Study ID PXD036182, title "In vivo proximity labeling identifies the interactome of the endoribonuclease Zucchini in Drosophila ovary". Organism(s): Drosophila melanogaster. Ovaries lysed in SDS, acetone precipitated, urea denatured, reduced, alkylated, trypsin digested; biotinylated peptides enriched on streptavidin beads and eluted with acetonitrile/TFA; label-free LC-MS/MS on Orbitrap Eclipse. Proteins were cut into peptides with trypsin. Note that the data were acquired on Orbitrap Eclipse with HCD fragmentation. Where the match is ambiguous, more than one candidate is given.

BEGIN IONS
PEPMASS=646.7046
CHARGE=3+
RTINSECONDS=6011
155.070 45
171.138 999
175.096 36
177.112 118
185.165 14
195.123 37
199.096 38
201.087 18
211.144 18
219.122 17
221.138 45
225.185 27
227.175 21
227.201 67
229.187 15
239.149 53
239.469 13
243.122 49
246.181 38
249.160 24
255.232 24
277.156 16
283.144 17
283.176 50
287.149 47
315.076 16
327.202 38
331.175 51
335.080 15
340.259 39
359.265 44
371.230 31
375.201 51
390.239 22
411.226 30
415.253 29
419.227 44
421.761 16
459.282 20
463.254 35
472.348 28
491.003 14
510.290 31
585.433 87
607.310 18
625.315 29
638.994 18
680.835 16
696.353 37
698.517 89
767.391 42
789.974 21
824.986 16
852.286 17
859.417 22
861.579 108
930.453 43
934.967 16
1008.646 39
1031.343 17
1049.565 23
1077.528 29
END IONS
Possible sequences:
- APIAEVDAYFYLLLLVK - 0.99
Error: +0.3 ppm
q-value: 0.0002
Measured neutral mass: 1937.092 Da
Order not shown by the fragments: A1-D7, V16-K17
Interpreted peaks:
* 246.181 = y2
* 359.265 = y3
* 472.348 = y4
* 585.433 = y5
* 696.353 = b7
* 698.517 = y6
* 767.391 = b8
* 861.579 = y7
* 930.453 = b9
* 1008.646 = y8
* 1077.528 = b10